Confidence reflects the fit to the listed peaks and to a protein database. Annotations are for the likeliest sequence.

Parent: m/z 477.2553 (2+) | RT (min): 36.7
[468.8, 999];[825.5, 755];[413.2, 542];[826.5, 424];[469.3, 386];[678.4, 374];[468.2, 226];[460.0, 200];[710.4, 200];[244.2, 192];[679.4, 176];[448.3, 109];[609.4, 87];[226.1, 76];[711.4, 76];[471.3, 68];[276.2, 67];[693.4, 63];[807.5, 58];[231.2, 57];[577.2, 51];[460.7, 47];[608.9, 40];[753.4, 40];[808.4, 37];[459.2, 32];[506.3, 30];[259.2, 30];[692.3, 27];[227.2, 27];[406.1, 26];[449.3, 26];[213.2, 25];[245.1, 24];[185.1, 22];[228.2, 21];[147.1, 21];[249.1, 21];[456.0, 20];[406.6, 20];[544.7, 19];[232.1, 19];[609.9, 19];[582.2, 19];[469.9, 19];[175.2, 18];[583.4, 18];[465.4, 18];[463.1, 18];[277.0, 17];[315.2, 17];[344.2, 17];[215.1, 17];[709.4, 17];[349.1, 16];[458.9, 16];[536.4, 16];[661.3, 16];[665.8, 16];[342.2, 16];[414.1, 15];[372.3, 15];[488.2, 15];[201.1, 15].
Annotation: 147.1 = y1 +K, 244.2 = y2 +P, 448.3 = y4 +GF, 678.4 = y6 +TE, 825.5 = y7 +F, 413.2 = y7 2+, 276.2 = b2 +KF, 506.3 = b4 +TE, 710.4 = b6 +GF, 226.1 = y2-H2O, 259.2 = b2-NH3, 692.3 = b6-H2O, 693.4 = b6-NH3, 468.2 = precursor-H2O 2+, 449.3 = y4 isotope, 679.4 = y6 isotope, 711.4 = b6 isotope, 826.5 = y7 isotope
Possible peptides:
- KFTEGFPK (0.99)
Precursor mass error: -6.0 ppm
Bond coverage: 5 of 7
Taxon: Prymnesium parvum
Measured neutral mass: 952.496 Da
Stretches of unproven order: T3-E4, G5-F6

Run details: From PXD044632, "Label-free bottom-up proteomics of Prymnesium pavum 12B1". Organism of origin: Prymnesium parvum. Protein digestion was performed with trypsin. MS2 spectra: CID, acquired on Orbitrap Fusion. Fragment masses are of low resolution, good to about 0.5 m/z.